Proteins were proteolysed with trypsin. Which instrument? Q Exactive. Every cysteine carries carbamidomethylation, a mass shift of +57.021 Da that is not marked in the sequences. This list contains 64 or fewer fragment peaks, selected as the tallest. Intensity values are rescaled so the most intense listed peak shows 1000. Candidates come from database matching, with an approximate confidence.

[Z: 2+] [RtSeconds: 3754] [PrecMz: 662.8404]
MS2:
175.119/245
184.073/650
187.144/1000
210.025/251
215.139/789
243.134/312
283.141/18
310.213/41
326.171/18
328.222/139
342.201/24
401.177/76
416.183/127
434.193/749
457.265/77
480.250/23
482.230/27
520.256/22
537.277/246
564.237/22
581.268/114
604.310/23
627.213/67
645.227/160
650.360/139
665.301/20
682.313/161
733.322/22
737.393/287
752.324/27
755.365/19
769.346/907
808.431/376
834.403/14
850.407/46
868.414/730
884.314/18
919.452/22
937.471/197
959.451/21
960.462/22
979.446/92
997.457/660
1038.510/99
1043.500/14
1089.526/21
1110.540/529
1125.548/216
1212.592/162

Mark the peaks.
y1 +R = 175.12 | y4 +YNE = 581.27 | y5 +T = 682.31 | y6 +S = 769.35 | y7 +V = 868.41 | y8 +E = 997.46 | y9 +L = 1110.54 | b2 +TL = 215.14 | b3 +L = 328.22 | b4 +E = 457.27 | y3-NH3 = 401.18 | y4-NH3 = 564.24 | y6-NH3 = 752.32 | y7-H2O = 850.41 | y8-H2O = 979.45 | b3-H2O = 310.21 | a2 = 187.14 | int LE = 243.13 | int LEV = 342.20

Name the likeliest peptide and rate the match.
1. TLLEVSTYNER (99%)

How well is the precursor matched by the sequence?
We calculate m/z 662.8408, so the error is -0.6 ppm.

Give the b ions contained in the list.
b2, b3 and b4.

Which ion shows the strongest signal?
What appears at m/z 187.144 is a2, namely the first 2 residues (TL), charge 1+, minus CO.